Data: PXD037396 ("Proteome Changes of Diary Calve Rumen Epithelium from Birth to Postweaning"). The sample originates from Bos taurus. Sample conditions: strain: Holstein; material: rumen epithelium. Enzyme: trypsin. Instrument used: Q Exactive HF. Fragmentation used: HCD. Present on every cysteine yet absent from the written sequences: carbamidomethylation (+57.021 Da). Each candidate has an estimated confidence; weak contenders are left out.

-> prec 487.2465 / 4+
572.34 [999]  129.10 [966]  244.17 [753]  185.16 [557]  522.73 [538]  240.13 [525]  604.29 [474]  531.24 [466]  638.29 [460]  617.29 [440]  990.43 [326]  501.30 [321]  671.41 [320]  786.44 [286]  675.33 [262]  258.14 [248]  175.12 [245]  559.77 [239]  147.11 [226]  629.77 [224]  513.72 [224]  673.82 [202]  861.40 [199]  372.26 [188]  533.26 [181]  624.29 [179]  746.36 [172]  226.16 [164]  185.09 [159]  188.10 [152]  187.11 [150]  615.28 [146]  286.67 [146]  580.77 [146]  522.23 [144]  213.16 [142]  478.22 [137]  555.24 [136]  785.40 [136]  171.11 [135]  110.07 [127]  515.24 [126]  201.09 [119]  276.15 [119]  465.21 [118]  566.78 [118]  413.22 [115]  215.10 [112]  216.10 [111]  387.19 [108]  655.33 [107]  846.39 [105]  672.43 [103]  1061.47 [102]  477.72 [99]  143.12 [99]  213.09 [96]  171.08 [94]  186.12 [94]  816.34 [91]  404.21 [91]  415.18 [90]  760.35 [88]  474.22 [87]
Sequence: KESKDEETNVDVAEKPK [99%]
Modified residues: none | Calculated monoisotopic mass: 1944.9640 Da | Share of listed intensity explained: 57% | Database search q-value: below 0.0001 | Organism: Bos taurus | Precursor neutral mass: 1944.957 Da
Identified fragments:
572.34 [999][y(5)]  129.10 [966][y(1)-H2O]  244.17 [753][y(2)]  185.16 [557][?]  522.73 [538][b(9)-NH3^2]  240.13 [525][b(2)-H2O]  604.29 [474][?]  531.24 [466][b(9)^2]  638.29 [460][b(11)^2]  617.29 [440][?]  990.43 [326][?]  501.30 [321][y(4)]  671.41 [320][y(6)]  786.44 [286][y(7)]  675.33 [262][?]  258.14 [248][b(2)]  175.12 [245][?]  559.77 [239][?]  147.11 [226][y(1)]  629.77 [224][b(11)-NH3^2]  513.72 [224][?]  673.82 [202][?]  861.40 [199][?]  372.26 [188][y(3)]  533.26 [181][?]  624.29 [179][?]  746.36 [172][?]  226.16 [164][y(2)-H2O]  185.09 [159][?]  188.10 [152][TN-CO internal]  187.11 [150][VD-CO internal]  615.28 [146][?]  286.67 [146][y(5)^2]  580.77 [146][b(10)^2]  522.23 [144][b(9)-H2O^2]  213.16 [142][?]  478.22 [137][?]  555.24 [136][?]  785.40 [136][?]  171.11 [135][VA internal]  110.07 [127][?]  515.24 [126][?]  201.09 [119][AE internal]  276.15 [119][?]  465.21 [118][b(8)-H2O^2]  566.78 [118][?]  413.22 [115][?]  215.10 [112][VD internal]  216.10 [111][TN internal]  387.19 [108][?]  655.33 [107][?]  846.39 [105][?]  672.43 [103][?]  1061.47 [102][b(9)]  477.72 [99][?]  143.12 [99][VA-CO internal]  213.09 [96][?]  171.08 [94][?]  186.12 [94][?]  816.34 [91][?]  404.21 [91][?]  415.18 [90][b(7)-NH3^2]  760.35 [88][?]  474.22 [87][b(8)^2]